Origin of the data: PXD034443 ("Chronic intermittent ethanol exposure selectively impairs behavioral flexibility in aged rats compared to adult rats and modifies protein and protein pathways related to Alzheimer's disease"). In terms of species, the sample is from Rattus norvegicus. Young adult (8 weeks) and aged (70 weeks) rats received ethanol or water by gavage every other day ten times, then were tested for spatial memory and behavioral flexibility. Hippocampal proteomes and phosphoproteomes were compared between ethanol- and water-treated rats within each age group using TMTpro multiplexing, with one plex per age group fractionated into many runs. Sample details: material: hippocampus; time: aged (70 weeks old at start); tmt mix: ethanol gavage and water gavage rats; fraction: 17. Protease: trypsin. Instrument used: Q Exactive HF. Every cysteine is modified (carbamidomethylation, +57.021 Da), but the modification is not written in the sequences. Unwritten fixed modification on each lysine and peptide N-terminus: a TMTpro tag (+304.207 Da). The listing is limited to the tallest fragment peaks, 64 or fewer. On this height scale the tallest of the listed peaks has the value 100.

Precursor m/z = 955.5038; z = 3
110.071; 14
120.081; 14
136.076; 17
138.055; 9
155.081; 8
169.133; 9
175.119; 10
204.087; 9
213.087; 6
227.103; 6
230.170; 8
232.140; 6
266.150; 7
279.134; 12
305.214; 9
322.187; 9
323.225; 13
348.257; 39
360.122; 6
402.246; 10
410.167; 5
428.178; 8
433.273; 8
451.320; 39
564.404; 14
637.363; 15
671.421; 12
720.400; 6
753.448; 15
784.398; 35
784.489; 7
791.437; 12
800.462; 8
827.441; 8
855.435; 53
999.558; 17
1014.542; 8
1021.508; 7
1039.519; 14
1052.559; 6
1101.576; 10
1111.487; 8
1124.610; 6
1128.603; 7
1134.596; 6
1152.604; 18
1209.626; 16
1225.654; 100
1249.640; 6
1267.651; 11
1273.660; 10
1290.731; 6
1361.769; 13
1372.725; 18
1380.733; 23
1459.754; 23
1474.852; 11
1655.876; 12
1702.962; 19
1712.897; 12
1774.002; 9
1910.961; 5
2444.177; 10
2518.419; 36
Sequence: QFGM[Oxidation]APSIGPVSFPEAQEGLVGIGR (almost certain, 99%)
PTMs: oxidation on M4; Molecular formula: C122[13C]7H203N31[15N]2O38S; Monoisotopic mass: 2863.4863 Da; Error: +1.1 ppm; Explained intensity: 52%; Cleavages seen: 17 of 24; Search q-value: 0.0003; Order taken from the database: F2-G3, P6-S7, P10-V11, A16-Q17, G19-V21, G22-I23
Assignments: 175.119 is y1 | 232.140 is y2 | 402.246 is y4 | 671.421 is y7 | 800.462 is y8 | 999.558 is y10 | 1128.603 is y11 | 1225.654 is y12 | 1372.725 is y13 | 1459.754 is y14 | 1655.876 is y16 | 1712.897 is y17 | 433.273 is b1 | 637.363 is b3 | 784.398 is b4 | 855.435 is b5 | 1039.519 is b7 | 1152.604 is b8 | 1209.626 is b9 | 720.400 is b4-CH4SO | 791.437 is b5-CH4SO | 1021.508 is b7-H2O | 1134.596 is b8-H2O | 827.441 is a5 | 1124.610 is a8 | 155.081 is internal-GP | 227.103 is internal-PE | 120.081 is imm F | 305.214 is tag ion